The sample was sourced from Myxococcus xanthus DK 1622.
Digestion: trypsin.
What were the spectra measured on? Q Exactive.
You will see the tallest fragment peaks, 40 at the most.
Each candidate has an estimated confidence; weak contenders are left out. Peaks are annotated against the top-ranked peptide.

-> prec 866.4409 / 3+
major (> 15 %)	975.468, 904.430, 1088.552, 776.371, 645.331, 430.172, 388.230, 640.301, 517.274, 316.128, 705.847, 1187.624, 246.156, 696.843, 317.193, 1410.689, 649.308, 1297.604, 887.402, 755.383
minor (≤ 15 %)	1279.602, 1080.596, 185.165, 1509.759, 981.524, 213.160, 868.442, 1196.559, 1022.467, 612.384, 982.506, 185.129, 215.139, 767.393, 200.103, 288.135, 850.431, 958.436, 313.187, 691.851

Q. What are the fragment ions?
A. [(185.129, "int. LA"), (185.165, "int. LV-CO"), (200.103, "int. AQ"), (213.160, "int. LV"), (215.139, "int. TL"), (246.156, "y2"), (288.135, "a2"), (313.187, "int. LAQ"), (316.128, "b2"), (317.193, "y3"), (388.230, "y4"), (430.172, "b3"), (517.274, "y5"), (640.301, "b11-H2O++"), (645.331, "y6"), (649.308, "b11++"), (696.843, "b12-H2O++"), (705.847, "b12++"), (755.383, "b13++"), (776.371, "y7"), (887.402, "y8-NH3"), (904.430, "y8"), (958.436, "y9-NH3"), (975.468, "y9"), (1088.552, "y10"), (1187.624, "y11"), (1196.559, "b10"), (1279.602, "b11-H2O"), (1297.604, "b11"), (1410.689, "b12"), (1509.759, "b13")]

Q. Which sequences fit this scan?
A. WENPPTKEDVTLVLAQMQEAAAR (confident, 99%)